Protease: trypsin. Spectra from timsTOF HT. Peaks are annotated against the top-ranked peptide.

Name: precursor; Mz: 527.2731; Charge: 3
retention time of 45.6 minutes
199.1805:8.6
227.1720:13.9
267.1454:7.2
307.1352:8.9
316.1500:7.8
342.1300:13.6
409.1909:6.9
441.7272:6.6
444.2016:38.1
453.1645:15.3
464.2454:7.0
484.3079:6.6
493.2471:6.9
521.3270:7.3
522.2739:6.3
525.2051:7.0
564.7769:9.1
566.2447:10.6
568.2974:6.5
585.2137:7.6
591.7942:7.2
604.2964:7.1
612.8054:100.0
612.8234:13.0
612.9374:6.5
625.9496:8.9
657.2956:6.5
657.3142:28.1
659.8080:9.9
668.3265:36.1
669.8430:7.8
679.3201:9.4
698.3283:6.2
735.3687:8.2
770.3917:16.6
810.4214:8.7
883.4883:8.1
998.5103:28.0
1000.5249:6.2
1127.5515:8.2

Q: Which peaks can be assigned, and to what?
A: {"y3 +HC[Carbamidomethyl]K": 444.2016, "y5 +NV": 657.3142, "y6 +I": 770.3917, "y7 +L": 883.4883, "y8 +D": 998.5103, "y9 +E": 1127.5515, "y10^2 +P": 612.8054, "b2 +LL": 227.1720, "b7": 810.4214, "y10-NH3^2": 604.2964, "y11-H2O^2": 668.3265, "b6-H2O": 679.3201, "a2": 199.1805, "PED internal": 342.1300, "PEDLI internal": 568.2974}

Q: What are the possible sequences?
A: {"LLEPEDLINVHC[Carbamidomethyl]K": 0.99}

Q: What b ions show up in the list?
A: b2 and b7.

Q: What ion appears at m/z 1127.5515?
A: You are looking at y9 at m/z 1127.5515, which corresponds to the last 9 residues (EDLINVHCK), charge 1+.